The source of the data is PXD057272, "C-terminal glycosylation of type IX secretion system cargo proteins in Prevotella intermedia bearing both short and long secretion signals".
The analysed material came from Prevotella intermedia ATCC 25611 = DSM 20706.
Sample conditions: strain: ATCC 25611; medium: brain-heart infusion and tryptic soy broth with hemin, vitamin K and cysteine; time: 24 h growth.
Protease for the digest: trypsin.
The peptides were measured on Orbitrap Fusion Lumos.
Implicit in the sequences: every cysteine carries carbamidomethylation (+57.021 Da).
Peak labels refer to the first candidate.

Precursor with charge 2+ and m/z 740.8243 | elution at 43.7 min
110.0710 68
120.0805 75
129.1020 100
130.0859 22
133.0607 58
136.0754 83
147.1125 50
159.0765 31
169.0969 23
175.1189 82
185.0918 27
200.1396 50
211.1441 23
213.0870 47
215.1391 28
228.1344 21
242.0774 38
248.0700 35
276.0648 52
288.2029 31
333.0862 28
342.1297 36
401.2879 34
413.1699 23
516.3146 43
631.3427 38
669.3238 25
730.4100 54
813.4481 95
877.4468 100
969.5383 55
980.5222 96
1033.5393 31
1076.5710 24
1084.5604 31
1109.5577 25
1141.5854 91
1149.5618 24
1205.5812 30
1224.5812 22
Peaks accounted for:
175.1189 y1
288.2029 y2
401.2879 y3
516.3146 y4
631.3427 y5
730.4100 y6
877.4468 y7
1033.5393 y9
1205.5812 y11
276.0648 b2
333.0862 b3
813.4481 y7-CH4SO
969.5383 y9-CH4SO
1084.5604 y10-CH4SO
1141.5854 y11-CH4SO
248.0700 a2
Peptide candidates:
  N(+0.98)CGDGVM(+15.99)VDDIIR (99%)
Elemental formula: C58H97N17O24S2 | Monoisotopic mass: 1479.6334 Da | Precursor error: +0.5 ppm | Intensity explained: 45% | Bond coverage: 10 of 12 | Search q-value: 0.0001 | Taxon: Prevotella intermedia | Stretches of unproven order: N1-C2, G5-V6